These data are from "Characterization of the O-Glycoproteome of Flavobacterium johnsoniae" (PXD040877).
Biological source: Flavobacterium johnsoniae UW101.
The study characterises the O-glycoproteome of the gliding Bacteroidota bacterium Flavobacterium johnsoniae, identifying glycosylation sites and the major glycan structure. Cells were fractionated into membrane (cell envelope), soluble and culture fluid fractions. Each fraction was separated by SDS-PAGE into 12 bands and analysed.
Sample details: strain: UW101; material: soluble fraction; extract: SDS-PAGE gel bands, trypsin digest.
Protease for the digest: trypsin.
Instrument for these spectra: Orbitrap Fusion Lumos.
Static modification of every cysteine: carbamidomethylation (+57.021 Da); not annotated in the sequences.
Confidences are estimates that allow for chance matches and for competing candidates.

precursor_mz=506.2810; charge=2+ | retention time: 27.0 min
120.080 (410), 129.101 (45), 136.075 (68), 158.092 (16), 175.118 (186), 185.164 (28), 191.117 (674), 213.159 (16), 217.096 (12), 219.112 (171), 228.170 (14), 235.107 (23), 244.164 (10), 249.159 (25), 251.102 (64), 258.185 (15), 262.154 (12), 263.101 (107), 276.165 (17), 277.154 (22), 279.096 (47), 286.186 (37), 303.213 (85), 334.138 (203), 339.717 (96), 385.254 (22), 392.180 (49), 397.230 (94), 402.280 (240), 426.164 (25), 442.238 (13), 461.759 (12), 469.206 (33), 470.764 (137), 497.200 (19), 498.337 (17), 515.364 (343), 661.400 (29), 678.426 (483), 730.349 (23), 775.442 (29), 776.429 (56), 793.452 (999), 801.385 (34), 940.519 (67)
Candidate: AFDYLVKR
Estimated confidence: 99%
Elemental formula: C48H74N12O12 | Calculated monoisotopic mass: 1010.5549 Da | Precursor mass error: -7.4 ppm | Taxon: Flavobacterium johnsoniae | Neutral mass: 1010.547 Da
Fragment ions:
y1: 175.118
y2: 303.213
y3: 402.280
y4: 515.364
y4(2+): 258.185
y5: 678.426
y5(2+): 339.717
y6: 793.452
y6(2+): 397.230
y7: 940.519
y7(2+): 470.764
b2: 219.112
b3: 334.138
b4: 497.200
y1-NH3: 158.092
y2-NH3: 286.186
y3-NH3: 385.254
y4-NH3: 498.337
y5-NH3: 661.400
y6-H2O: 775.442
y6-NH3: 776.429
y7-H2O(2+): 461.759
a2: 191.117
a4: 469.206
int(LV-CO): 185.164
int(LV): 213.159
int(VK): 228.170
int(FD-CO): 235.107
int(YL-CO): 249.159
int(DY-CO): 251.102
int(FD): 263.101
int(YL): 277.154
int(DY): 279.096
int(DYL): 392.180
int(FDY): 426.164
immonium F: 120.080
immonium Y: 136.075